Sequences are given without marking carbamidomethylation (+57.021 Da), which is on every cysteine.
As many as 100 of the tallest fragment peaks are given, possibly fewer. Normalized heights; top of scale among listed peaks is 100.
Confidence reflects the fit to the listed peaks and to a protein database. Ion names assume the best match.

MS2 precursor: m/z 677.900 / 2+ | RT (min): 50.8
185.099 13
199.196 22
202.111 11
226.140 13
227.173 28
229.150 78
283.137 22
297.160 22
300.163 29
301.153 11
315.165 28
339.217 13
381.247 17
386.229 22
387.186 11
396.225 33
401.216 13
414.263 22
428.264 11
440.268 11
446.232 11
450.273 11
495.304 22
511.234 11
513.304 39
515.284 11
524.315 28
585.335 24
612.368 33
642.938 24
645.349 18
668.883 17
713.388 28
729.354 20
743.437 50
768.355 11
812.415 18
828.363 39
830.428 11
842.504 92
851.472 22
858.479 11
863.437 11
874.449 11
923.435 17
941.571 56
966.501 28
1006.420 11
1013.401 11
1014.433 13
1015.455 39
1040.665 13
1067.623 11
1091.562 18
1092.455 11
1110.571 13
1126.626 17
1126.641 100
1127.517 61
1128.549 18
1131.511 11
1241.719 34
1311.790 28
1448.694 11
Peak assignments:
  229.150 y2 +PL
  743.437 y7
  842.504 y8 +V
  941.571 y9 +V
  1241.719 y13
  315.165 b4
  513.304 b6 +VV
  612.368 b7 +V
  1126.641 b12
  297.160 b4-H2O
  396.225 b5-H2O
  668.883 p-H2O^2
  301.153 internal-GGSV
  387.186 internal-SLEG
Call: LGGSVVVSLEGKPL
Match confidence: probable, 90%
Other contenders: nothing close
PTMs: none; Molecular formula: C61H107N15O19; Observed mass: 1353.785 Da

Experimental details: Taxonomy: Mus musculus. Proteins were proteolysed with trypsin. Instrument of acquisition: TripleTOF 5600.